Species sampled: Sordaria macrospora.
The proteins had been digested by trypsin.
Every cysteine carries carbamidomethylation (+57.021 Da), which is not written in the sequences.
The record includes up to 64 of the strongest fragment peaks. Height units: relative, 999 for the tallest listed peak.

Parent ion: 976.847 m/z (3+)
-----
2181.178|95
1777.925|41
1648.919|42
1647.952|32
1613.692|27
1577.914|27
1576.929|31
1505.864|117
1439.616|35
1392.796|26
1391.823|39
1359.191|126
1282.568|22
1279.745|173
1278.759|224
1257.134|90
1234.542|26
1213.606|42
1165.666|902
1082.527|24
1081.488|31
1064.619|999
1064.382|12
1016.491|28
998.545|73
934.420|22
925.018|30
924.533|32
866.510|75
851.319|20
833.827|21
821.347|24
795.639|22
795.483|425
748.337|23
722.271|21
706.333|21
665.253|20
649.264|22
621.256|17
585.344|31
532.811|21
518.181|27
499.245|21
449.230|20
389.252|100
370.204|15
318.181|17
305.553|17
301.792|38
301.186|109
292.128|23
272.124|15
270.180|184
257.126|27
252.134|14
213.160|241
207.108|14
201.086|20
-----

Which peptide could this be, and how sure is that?
VLGFSDEWFAEAANLITPTAPIRQPGK
Posterior probability: 99%

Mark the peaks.
201.086 [int AE], 213.160 [b2], 257.126 [int AAN], 270.180 [b3], 272.124 [int AEA], 292.128 [int GFS], 301.186 [y3], 318.181 [int LGF], 370.204 [int AANL], 532.811 [y10^2], 585.344 [y5], 748.337 [b7], 795.483 [y7], 866.510 [y8], 924.533 [y18^2], 934.420 [b8], 1064.619 [y10], 1081.488 [b9], 1165.666 [y11], 1278.759 [y12], 1391.823 [y13], 1505.864 [y14], 1576.929 [y15], 1647.952 [y16], 2181.178 [y20]

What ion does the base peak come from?
The annotation at m/z 1064.619 is y10, which stands for the last 10 residues (PTAPIRQPGK), charge 1+.